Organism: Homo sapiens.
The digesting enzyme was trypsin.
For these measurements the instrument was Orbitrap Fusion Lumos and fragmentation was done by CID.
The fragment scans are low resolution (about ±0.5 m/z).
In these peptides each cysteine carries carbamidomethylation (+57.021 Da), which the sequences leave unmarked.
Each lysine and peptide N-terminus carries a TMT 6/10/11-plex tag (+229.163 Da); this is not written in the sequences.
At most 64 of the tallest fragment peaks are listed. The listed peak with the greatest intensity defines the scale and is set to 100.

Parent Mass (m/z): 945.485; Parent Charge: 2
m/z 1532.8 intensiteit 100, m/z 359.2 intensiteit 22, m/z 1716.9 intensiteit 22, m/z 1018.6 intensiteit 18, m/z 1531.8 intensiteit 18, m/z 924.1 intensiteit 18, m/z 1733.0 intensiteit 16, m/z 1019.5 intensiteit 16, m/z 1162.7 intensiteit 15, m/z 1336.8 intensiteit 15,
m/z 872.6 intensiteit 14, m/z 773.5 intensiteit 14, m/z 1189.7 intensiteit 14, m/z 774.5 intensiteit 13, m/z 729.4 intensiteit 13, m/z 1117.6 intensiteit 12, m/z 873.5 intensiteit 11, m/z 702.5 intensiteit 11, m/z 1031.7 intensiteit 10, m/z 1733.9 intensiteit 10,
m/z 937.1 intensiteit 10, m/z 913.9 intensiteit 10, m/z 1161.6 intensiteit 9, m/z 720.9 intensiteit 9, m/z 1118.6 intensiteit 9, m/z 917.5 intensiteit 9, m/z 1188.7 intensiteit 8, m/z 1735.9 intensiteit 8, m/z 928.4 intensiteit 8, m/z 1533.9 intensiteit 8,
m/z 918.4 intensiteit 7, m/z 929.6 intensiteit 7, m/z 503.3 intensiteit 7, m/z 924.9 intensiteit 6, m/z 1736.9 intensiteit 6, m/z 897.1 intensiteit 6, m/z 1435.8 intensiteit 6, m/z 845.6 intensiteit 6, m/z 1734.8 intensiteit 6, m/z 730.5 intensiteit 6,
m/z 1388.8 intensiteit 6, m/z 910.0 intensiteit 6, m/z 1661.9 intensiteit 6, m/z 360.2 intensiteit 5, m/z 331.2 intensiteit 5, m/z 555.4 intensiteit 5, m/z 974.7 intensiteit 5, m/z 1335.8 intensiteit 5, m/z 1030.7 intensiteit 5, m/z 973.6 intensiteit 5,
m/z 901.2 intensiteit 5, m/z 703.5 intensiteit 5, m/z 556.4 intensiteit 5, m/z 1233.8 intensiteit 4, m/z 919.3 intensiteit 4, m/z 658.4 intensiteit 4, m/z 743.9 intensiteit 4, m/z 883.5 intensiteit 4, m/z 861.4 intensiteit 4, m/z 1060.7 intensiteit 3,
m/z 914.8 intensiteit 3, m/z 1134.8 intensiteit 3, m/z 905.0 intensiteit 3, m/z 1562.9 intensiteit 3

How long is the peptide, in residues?
Its length is 15 residues.

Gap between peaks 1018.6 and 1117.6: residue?
The gap amounts to 99.0; the matching residue is valine (V) at residue mass 99.1.

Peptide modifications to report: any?
No, none to report.

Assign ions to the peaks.
503.3 -> y(4) | 729.4 -> y(6) | 917.5 -> y(8) | 1018.6 -> y(9) | 1117.6 -> y(10) | 1188.7 -> y(11) | 1335.8 -> y(12) | 1531.8 -> y(14) | 359.2 -> b(1) | 555.4 -> b(3) | 702.5 -> b(4) | 773.5 -> b(5) | 872.6 -> b(6) | 973.6 -> b(7) | 1030.7 -> b(8) | 1161.6 -> b(9) | 331.2 -> a(1) | 360.2 -> b(1) isotope | 703.5 -> b(4) isotope | 730.5 -> y(6) isotope | 1118.6 -> y(10) isotope

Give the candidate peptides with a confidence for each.
EPVFAVTGMPENVDR
Match probability: 0.99

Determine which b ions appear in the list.
b1, b3, b4, b5, b6, b7, b8 and b9.